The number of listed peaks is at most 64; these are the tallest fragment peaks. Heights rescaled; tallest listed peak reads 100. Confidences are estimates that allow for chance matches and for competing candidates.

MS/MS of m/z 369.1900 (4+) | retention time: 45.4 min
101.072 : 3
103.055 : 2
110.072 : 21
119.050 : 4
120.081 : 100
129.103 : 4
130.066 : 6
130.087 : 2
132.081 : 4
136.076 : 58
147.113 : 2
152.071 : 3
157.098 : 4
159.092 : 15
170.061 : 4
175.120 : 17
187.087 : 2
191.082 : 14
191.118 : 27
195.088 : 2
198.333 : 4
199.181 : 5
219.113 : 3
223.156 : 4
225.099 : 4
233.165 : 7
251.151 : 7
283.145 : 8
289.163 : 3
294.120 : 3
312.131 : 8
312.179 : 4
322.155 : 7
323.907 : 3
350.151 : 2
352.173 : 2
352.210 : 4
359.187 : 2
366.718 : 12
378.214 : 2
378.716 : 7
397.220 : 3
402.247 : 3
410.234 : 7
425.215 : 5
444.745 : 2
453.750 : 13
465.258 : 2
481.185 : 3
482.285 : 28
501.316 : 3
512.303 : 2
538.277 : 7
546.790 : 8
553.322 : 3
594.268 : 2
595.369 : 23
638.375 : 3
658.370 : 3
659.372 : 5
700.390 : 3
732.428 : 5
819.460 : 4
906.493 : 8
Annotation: immonium H at 110.07; immonium F at 120.08; immonium Y at 136.08; immonium W at 159.09; y1 at 175.12; a2 at 191.12; int GH at 195.09; b2 at 219.11; int HL-CO at 223.16; int SH at 225.10; int HL at 251.15; int SSH-H2O at 294.12; int SSH at 312.13; y2 at 312.18; int YW-CO at 322.16; int YW at 350.15; y3-NH3 at 352.17; y6++ at 366.72; y7++ at 410.23; int SSHL at 425.22; y8-H2O++ at 444.75; y8++ at 453.75; y4-NH3 at 465.26; y4 at 482.29; y9-NH3++ at 538.28; y9++ at 546.79; y5 at 595.37; y6 at 732.43; y7 at 819.46; y8 at 906.49
What it could be:
* AFYWSSHLIGHR [probable, 90%]
PTMs: none
Molecular formula: C70H96N20O16
Calculated monoisotopic mass: 1472.7313 Da
Mass error: -0.3 ppm
Share of listed intensity explained: 76%
Cleavages seen: 9 of 11
Measured neutral mass: 1472.731 Da

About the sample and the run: Species sampled: Homo sapiens. Sample conditions: strain: HEK293; material: cells; fraction: 13. The sample was digested using trypsin. Fragmented by HCD.